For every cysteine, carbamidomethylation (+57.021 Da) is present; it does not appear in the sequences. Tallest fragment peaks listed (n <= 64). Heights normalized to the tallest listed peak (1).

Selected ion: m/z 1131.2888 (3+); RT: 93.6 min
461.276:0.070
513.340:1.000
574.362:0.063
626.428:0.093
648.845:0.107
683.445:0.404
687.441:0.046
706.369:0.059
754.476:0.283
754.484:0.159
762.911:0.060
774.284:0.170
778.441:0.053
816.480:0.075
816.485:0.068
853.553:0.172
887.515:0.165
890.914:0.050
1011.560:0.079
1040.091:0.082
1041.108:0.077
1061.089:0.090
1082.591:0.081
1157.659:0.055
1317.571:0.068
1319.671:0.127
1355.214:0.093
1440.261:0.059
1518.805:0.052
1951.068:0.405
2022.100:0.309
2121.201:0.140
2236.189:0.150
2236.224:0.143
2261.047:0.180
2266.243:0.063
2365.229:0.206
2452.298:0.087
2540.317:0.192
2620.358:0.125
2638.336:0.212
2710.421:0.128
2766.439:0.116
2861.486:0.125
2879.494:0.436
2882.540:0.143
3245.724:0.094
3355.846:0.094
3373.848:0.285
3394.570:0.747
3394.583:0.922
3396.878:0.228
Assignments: 513.340 -> y5 | 2879.494 -> b30 | 1951.068 -> b20 | 683.445 -> y7 | 2022.100 -> b21 | 2638.336 -> b27 | 2365.229 -> b24 | 853.553 -> y9 | 754.484 -> y8 | 2236.189 -> b23 | 2121.201 -> b22 | 1319.671 -> b27++ | 2620.358 -> b27-H2O | 2861.486 -> b30-H2O | 2766.439 -> b29 | 648.845 -> b13-NH3++ | 3245.724 -> b34 | 1355.214 -> b28++ | 626.428 -> y6 | 1061.089 -> b22++ | 2452.298 -> b25 | 1040.091 -> y22++ | 1011.560 -> b21++ | 1440.261 -> b30++
Possible identities:
1) VVRPPYTGADVSAPLGSGLLAVDESSVAGLPGLVK	fairly confident
Modified residues: none | Chemical formula: C152H251N39O48 | Error: +1.4 ppm | Explained intensity: 51% | Bonds covered: 13 of 34 | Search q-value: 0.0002 | Neutral mass: 3390.845 Da | Order taken from the database: V1-A13, P14-L20, P31-V34

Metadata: For digestion, trypsin was used. Instrument for these spectra: timsTOF HT.